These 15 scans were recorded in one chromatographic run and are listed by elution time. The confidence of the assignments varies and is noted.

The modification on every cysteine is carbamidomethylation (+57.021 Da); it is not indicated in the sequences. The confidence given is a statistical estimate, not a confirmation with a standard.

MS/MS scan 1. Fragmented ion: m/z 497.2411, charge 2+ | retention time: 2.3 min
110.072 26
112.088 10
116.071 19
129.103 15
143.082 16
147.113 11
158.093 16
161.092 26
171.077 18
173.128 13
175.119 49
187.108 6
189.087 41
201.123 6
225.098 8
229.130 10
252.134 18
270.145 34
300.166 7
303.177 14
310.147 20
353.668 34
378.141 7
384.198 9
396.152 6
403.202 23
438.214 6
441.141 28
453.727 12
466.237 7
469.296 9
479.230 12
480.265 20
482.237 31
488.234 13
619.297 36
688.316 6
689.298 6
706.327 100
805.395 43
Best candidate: STVSH(+15.99)YQR
Reliability: 70%
Ion assignments:
706.327  y(5)
175.119  y(1)
805.395  y(6)
189.087  b(2)
619.297  y(4)
353.668  y(5) 2+
270.145  b(3)-H2O
161.092  a(2)
110.072  immonium H
403.202  y(6) 2+
310.147  y(4) 2+
171.077  b(2)-H2O
158.093  y(1)-NH3
303.177  y(2)
488.234  precursor-H2O 2+
173.128  internal TV-CO
453.727  y(7) 2+
112.088  immonium R-NH3
466.237  y(3)
689.298  y(5)-NH3
187.108  internal VS
688.316  y(5)-H2O
201.123  internal TV

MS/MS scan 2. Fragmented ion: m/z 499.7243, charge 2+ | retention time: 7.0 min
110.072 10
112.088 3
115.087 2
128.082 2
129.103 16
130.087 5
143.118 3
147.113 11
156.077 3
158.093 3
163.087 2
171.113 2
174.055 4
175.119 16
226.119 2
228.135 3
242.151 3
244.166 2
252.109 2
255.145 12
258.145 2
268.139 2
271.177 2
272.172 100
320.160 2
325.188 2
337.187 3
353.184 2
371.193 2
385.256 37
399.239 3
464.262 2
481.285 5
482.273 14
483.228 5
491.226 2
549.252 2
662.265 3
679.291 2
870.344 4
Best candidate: KSDDTDW(+3.99)K
Reliability: 40%
Ion assignments:
129.103  y(1)-H2O
147.113  y(1)
130.087  y(1)-NH3
870.344  y(7)
662.265  b(6)
337.187  y(2)
320.160  y(2)-NH3

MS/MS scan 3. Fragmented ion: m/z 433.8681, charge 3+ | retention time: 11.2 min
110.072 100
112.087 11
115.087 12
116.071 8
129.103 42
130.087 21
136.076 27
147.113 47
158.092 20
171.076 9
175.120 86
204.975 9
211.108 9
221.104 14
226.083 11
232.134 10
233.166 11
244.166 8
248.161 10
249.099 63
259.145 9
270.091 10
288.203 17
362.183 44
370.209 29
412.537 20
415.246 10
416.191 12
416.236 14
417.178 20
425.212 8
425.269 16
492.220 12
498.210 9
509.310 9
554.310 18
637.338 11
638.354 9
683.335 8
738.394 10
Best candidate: HT(-18.01)NYTM(+15.99)EHIR
Reliability: 85%
Elemental formula: C55H82N18O17S
Monoisotopic mass: 1298.5826 Da
Bonds covered: 6 of 9
Ion assignments:
110.072  immonium H
175.120  y(1)
136.076  immonium Y
412.537  precursor-CH4SO 3+
158.092  y(1)-NH3
554.310  y(4)
288.203  y(2)
425.269  y(3)
221.104  b(2)
112.087  immonium R-NH3
738.394  y(6)-CH4SO
498.210  b(4)
683.335  y(5)-H2O

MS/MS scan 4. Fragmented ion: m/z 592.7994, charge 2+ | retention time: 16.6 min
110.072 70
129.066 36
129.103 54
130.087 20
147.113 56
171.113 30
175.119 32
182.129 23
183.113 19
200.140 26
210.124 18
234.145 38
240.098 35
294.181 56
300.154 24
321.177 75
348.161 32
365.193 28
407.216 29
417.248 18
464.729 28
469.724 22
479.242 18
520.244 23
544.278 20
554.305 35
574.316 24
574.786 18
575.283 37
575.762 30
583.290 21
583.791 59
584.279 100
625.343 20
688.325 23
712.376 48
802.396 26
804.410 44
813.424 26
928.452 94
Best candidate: QVHP(+15.99)DTGISSK
Reliability: 65%
Close rivals: QVH(+15.99)PDTGISSK, probability 5%
The peaks do not settle the modification site.
Ion assignments (best match):
584.279  precursor-NH3 2+
321.177  y(3)
110.072  immonium H
583.791  precursor-H2O 2+
147.113  y(1)
129.103  y(1)-H2O
234.145  y(2)
171.113  internal GI
365.193  b(3)
802.396  y(8)-H2O
200.140  a(2)
574.316  y(6)-H2O
130.087  y(1)-NH3
210.124  b(2)-H2O
479.242  y(9) 2+

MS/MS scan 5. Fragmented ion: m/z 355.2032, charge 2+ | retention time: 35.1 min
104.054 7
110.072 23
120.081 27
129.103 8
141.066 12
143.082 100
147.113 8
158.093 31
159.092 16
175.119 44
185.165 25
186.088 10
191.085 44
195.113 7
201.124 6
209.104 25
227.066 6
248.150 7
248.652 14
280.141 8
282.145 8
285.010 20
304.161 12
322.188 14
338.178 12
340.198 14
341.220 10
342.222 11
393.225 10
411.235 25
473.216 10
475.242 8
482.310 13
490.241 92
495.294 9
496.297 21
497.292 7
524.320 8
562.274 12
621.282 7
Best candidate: NALAHAL
Reliability: 95%
Elemental formula: C31H52N10O9
Monoisotopic mass: 708.3919 Da
Bonds covered: 3 of 6
Ion assignments:
490.241  b(5)-NH3
158.093  a(2)
411.235  y(4)
110.072  immonium H
340.198  y(3)
322.188  y(3)-H2O
393.225  y(4)-H2O
186.088  b(2)
282.145  b(3)-NH3
280.141  internal AHA
524.320  y(5)

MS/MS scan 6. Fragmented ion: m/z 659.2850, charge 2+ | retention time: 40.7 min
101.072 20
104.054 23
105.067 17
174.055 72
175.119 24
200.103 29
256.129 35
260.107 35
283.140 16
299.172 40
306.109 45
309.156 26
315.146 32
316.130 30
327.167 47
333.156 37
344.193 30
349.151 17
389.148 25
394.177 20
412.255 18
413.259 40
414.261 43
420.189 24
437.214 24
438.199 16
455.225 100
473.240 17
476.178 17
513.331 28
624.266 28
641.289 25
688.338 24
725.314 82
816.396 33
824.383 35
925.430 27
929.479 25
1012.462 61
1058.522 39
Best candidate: SW(+31.99)STVTTECSK
Reliability: 90%
Elemental formula: C53H84N14O23S
Monoisotopic mass: 1316.5554 Da
Bonds covered: 6 of 10
Ion assignments:
725.314  y(6)
1012.462  y(9)
306.109  b(2)
824.383  y(7)
624.266  y(5)
925.430  y(8)
394.177  y(3)
476.178  b(4)-H2O

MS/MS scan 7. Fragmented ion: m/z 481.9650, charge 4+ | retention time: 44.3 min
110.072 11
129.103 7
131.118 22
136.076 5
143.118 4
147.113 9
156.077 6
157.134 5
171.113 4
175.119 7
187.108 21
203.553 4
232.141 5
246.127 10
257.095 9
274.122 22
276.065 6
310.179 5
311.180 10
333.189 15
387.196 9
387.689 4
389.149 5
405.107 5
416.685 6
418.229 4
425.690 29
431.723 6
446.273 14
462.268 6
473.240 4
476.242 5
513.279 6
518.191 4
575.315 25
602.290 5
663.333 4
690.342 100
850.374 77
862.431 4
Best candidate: unknown

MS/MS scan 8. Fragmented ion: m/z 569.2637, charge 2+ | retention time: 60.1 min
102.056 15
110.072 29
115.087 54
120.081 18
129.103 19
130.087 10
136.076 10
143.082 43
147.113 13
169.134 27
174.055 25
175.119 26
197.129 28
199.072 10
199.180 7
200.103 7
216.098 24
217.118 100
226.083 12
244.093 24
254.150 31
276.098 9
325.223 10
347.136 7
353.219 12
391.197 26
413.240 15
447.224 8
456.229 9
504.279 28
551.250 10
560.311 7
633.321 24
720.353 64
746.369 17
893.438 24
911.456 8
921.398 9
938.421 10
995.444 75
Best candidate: AAGW(+31.99)SELSER
Reliability: 90%
Elemental formula: C47H72N14O19
Monoisotopic mass: 1136.5098 Da
Bonds covered: 7 of 9
Ion assignments:
995.444  y(8)
720.353  y(6)
115.087  a(2)
143.082  b(2)
504.279  y(4)
175.119  y(1)
391.197  y(3)
633.321  y(5)
102.056  immonium E
938.421  y(7)
921.398  y(7)-NH3
276.098  internal GW(+31.99)
200.103  b(3)
347.136  internal AGW(+31.99)

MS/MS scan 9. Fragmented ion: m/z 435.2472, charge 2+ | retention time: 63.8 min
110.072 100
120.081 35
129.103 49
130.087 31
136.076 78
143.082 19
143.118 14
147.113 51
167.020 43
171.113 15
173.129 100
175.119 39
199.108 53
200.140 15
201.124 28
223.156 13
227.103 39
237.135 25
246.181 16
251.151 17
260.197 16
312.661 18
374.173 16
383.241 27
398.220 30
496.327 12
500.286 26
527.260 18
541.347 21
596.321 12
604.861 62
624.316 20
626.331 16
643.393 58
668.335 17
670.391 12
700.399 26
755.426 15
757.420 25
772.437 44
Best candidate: PEFLHVK
Reliability: 99%
Elemental formula: C42H64N10O10
Monoisotopic mass: 868.4807 Da
Bonds covered: 6 of 6
Ion assignments:
110.072  immonium H
643.393  y(5)
199.108  a(2)
147.113  y(1)
129.103  y(1)-H2O
772.437  y(6)
227.103  b(2)
120.081  immonium F
130.087  y(1)-NH3
398.220  internal FLH
383.241  y(3)
237.135  internal HV
624.316  b(5)
312.661  b(5) 2+
527.260  internal EFLH
251.151  internal LH
374.173  b(3)
246.181  y(2)
223.156  internal LH-CO
596.321  a(5)
496.327  y(4)

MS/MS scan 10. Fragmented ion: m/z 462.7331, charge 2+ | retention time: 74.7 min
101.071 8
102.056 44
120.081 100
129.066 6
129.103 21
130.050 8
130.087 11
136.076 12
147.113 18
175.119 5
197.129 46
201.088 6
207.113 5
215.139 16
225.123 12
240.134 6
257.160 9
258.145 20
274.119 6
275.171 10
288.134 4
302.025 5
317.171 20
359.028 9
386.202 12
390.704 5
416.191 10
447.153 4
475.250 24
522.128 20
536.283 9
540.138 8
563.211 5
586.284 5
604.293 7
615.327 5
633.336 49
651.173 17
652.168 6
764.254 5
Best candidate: GSFPW(+3.99)QAK
Reliability: 55%
Close rivals: GSFPW(+3.99)AQK, probability 30%
The peaks leave doubt about the order of one residue pair.
Ion assignments (best match):
120.081  immonium F
633.336  y(5)
129.103  y(1)-H2O
317.171  y(5) 2+
147.113  y(1)
130.087  y(1)-NH3
416.191  internal PW(+3.99)Q
536.283  y(4)
101.071  immonium Q
274.119  b(3)-H2O
390.704  y(6) 2+

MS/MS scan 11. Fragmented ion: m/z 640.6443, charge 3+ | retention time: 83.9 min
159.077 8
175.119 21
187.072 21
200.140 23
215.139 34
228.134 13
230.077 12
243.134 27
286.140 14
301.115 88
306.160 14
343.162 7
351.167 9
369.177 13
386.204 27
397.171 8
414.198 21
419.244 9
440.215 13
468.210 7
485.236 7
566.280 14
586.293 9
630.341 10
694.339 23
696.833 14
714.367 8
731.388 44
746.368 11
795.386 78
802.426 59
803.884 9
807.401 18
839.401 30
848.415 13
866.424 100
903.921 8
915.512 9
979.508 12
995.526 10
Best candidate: LEADVSGRPPPTM(+15.99)EW(+3.99)SK
Reliability: 25%
Ion assignments:
215.139  a(2)
839.401  y(15) 2+
243.134  b(2)
807.401  y(15)-CH4SO 2+
696.833  y(12) 2+
746.368  y(13) 2+
803.884  y(14) 2+
903.921  y(16) 2+
714.367  y(13)-CH4SO 2+

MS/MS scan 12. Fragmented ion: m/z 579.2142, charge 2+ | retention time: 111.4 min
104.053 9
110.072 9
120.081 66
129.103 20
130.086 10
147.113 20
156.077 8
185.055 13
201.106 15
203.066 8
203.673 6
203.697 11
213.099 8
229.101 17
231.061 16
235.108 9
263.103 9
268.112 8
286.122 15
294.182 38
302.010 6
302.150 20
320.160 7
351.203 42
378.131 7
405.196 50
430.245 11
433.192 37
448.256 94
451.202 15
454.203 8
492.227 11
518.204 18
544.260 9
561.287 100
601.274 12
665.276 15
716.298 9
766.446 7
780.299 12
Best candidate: DDFDFGTM(+15.99)GH
Reliability: 90%
Elemental formula: C49H64N12O19S
Monoisotopic mass: 1156.4131 Da
Bonds covered: 6 of 9
Ion assignments:
120.081  immonium F
518.204  y(5)
231.061  b(2)
665.276  y(6)
780.299  y(7)
601.274  y(6)-CH4SO
716.298  y(7)-CH4SO
110.072  immonium H
104.053  immonium M
156.077  y(1)
203.066  a(2)
454.203  y(5)-CH4SO
213.099  y(2)
378.131  b(3)

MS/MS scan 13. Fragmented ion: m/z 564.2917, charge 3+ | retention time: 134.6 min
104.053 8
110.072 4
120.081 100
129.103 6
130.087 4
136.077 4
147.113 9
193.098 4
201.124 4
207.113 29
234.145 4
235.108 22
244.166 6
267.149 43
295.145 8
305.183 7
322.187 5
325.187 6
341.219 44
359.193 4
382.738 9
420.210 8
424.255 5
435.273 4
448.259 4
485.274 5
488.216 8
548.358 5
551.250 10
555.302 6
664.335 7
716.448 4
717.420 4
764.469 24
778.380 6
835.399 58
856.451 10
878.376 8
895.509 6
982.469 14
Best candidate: IAHILPAPPDCFPDK
Reliability: 90%
Elemental formula: C78H119N19O21S
Monoisotopic mass: 1689.8549 Da
Bonds covered: 7 of 14
Ion assignments:
120.081  immonium F
147.113  y(1)
878.376  y(7)
488.216  y(8) 2+
129.103  y(1)-H2O
548.358  b(5)
322.187  b(3)
716.448  b(7)
435.273  b(4)
110.072  immonium H
130.087  y(1)-NH3
359.193  y(3)

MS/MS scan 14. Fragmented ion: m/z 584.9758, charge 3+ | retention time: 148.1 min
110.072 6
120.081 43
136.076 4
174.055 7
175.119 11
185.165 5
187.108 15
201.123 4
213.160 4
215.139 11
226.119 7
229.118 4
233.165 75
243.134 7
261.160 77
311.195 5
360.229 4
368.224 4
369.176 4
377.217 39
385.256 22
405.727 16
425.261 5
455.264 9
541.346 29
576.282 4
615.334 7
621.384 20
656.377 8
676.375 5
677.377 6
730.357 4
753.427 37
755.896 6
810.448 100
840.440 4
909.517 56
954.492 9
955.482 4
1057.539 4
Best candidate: LEPQSM(+15.99)VW(+31.99)LPVLHR
Reliability: 30%
Ion assignments:
621.384  y(5)
175.119  y(1)
215.139  a(2)
243.134  b(2)
755.896  y(12) 2+
110.072  immonium H
425.261  y(3)
311.195  y(5) 2+

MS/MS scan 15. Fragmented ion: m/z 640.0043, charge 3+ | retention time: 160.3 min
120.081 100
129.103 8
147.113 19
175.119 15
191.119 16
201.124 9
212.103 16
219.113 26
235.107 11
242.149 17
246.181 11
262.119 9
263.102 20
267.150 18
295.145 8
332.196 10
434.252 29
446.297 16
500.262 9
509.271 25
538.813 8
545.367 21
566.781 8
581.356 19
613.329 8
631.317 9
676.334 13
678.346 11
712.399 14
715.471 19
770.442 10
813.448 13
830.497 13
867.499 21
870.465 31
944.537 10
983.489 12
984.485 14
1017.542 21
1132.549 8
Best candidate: FAIQTDPNSNDGLVTVVK
Reliability: 99%
Elemental formula: C84H136N22O29
Monoisotopic mass: 1916.9844 Da
Bonds covered: 10 of 17
Ion assignments:
120.081  immonium F
219.113  b(2)
545.367  y(5)
715.471  y(7)
147.113  y(1)
242.149  internal IQ
446.297  y(4)
191.119  a(2)
212.103  internal PN
830.497  y(8)
676.334  b(6)
246.181  y(2)
332.196  b(3)
944.537  y(9)
201.124  internal VT
129.103  y(1)-H2O
613.329  y(12)-NH3 2+

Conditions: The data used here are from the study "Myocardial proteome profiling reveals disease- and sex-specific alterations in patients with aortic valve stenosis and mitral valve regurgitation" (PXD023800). The origin of the sample is Homo sapiens. The proteins underwent trypsin digestion. Fragmentation = HCD.